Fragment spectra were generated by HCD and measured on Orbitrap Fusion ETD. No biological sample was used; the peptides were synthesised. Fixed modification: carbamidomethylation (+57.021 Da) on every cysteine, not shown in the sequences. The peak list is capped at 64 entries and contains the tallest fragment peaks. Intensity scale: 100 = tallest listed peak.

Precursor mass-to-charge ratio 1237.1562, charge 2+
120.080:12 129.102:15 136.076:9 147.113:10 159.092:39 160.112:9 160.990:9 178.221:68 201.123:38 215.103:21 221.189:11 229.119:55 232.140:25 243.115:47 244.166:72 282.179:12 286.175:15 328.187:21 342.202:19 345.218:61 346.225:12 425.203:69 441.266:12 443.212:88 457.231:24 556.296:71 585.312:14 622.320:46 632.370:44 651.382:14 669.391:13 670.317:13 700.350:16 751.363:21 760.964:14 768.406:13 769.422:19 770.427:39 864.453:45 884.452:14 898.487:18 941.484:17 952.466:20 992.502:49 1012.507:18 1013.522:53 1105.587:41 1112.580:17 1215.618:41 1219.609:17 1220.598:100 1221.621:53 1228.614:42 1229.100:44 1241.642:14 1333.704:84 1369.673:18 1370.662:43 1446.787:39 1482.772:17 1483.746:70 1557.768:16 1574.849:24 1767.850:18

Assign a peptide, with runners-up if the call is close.
EVVDILTEQLLDIQLENYTPK
How sure: almost certain, 99%

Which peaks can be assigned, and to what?
y1 at 147.113, y2 at 244.166, y3 at 345.218, y5 at 622.320, y6 at 751.363, y7 at 864.453, y8 at 992.502, y9 at 1105.587, y10 at 1220.598, y11 at 1333.704, y12 at 1446.787, y13 at 1574.849, b2 at 229.119, b3 at 328.187, b4 at 443.212, b5 at 556.296, b6 at 669.391, b7 at 770.427, y1-H2O at 129.102, b4-H2O at 425.203, b6-H2O at 651.382, a2 at 201.123, int VD at 215.103, int DIL at 342.202, int VDIL at 441.266, Imm-Y at 136.076, y3 iso1 at 346.225, y10 iso1 at 1221.621

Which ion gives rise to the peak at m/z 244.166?
Ion: y2. m/z: 244.166. Corresponds to the last 2 residues (PK), charge 1+.

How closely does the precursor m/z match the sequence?
Taking 1237.1572 as the calculated m/z, the error equals -0.8 ppm.

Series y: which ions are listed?
y1, y2, y3, y5, y6, y7, y8, y9, y10, y11, y12 and y13.

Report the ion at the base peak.
Assignment for m/z 1220.598: y10, i.e. the last 10 residues (DIQLENYTPK), charge 1+.